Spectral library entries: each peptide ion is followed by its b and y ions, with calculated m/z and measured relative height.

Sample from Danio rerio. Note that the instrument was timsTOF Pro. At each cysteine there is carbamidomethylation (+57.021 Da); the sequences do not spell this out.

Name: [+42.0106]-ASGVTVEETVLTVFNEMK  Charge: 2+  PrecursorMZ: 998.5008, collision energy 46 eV
201.087 = 141 "b_2"
258.108 = 293 "b_3"
278.153 = 83 "y_2"
357.177 = 515 "b_4"
407.196 = 108 "y_3"
458.225 = 859 "b_5"
521.239 = 129 "y_4"
557.293 = 387 "b_6"
668.307 = 1000 "y_5"
686.336 = 358 "b_7"
767.376 = 464 "y_6"
815.378 = 293 "b_8"
868.423 = 969 "y_7"
916.426 = 151 "b_9"
981.507 = 920 "y_8"
1015.494 = 55 "b_10"
1080.576 = 298 "y_9"
1128.578 = 78 "b_11"
1181.623 = 258 "y_10"
1229.626 = 18 "b_12"
1310.666 = 121 "y_11"
1328.694 = 88 "b_13"
1439.709 = 233 "y_12"
1475.763 = 38 "b_14"
1538.777 = 35 "y_13"
1639.825 = 15 "y_14"

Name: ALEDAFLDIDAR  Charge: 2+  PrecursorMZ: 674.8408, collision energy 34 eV
246.156 = 108 "y_2"
314.171 = 187 "b_3"
361.183 = 122 "y_3"
429.198 = 105 "b_4"
474.267 = 377 "y_4"
500.235 = 414 "b_5"
589.294 = 544 "y_5"
647.304 = 116 "b_6"
702.378 = 1000 "y_6"
760.388 = 116 "b_7"
849.446 = 374 "y_7"
875.415 = 150 "b_8"
920.484 = 244 "y_8"
1035.510 = 281 "y_9"
1164.553 = 147 "y_10"
1277.637 = 68 "y_11"

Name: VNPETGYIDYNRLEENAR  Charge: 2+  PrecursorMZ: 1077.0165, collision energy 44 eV
360.199 = 750 "y_3"
489.242 = 1000 "y_4"
618.284 = 300 "y_5"
731.368 = 725 "y_6"
761.346 = 950 "b_7"
1164.576 = 700 "y_9"
1664.792 = 625 "b_14"

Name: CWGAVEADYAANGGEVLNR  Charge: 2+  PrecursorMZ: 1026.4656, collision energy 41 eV
289.162 = 418 "y_2"
347.117 = 731 "b_2"
402.246 = 627 "y_3"
404.139 = 687 "b_3"
475.176 = 687 "b_4"
501.314 = 612 "y_4"
574.244 = 463 "b_5"
630.357 = 552 "y_5"
687.378 = 134 "y_6"
703.287 = 806 "b_6"
744.400 = 940 "y_7"
774.324 = 597 "b_7"
858.443 = 836 "y_8"
889.351 = 403 "b_8"
929.480 = 1000 "y_9"
1000.517 = 149 "y_10"
1163.580 = 403 "y_11"
1194.488 = 299 "b_11"
1349.644 = 149 "y_13"

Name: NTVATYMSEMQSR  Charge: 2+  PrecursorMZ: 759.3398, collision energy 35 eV
216.098 = 185 "b_2"
262.151 = 353 "y_2"
315.166 = 992 "b_3"
386.203 = 311 "b_4"
390.210 = 529 "y_3"
487.251 = 302 "b_5"
521.250 = 361 "y_4"
650.293 = 244 "y_5"
650.314 = 378 "b_6"
737.325 = 210 "y_6"
781.355 = 395 "b_7"
868.365 = 571 "y_7"
868.387 = 1000 "b_8"
997.430 = 168 "b_9"
1031.428 = 235 "y_8"
1132.476 = 336 "y_9"
1203.513 = 168 "y_10"
1302.582 = 84 "y_11"

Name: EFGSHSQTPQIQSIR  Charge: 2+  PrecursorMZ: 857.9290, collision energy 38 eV
334.140 = 342 "b_3"
375.235 = 417 "y_3"
421.172 = 83 "b_4"
503.294 = 358 "y_4"
558.231 = 392 "b_5"
616.378 = 267 "y_5"
645.263 = 458 "b_6"
773.321 = 442 "b_7"
841.489 = 1000 "y_7"
874.369 = 450 "b_8"
942.537 = 167 "y_8"
1070.595 = 233 "y_9"
1099.480 = 75 "b_10"
1157.627 = 458 "y_10"
1294.686 = 392 "y_11"
1438.740 = 167 "y_13"

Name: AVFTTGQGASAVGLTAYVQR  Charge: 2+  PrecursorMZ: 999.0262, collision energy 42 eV
303.178 = 183 "y_2"
318.181 = 217 "b_3"
402.246 = 850 "y_3"
565.309 = 800 "y_4"
577.298 = 317 "b_6"
636.346 = 400 "y_5"
705.357 = 367 "b_7"
737.394 = 1000 "y_6"
762.378 = 383 "b_8"
833.415 = 533 "b_9"
850.478 = 367 "y_7"
907.500 = 800 "y_8"
920.447 = 350 "b_10"
1006.568 = 383 "y_9"
1164.637 = 150 "y_11"

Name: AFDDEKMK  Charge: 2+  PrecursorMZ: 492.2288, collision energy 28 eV
278.153 = 335 "y_2"
334.140 = 329 "b_3"
406.248 = 58 "y_3"
535.291 = 381 "y_4"
650.318 = 187 "y_5"
706.304 = 252 "b_6"
765.345 = 1000 "y_6"
837.345 = 58 "b_7"
912.413 = 258 "y_7"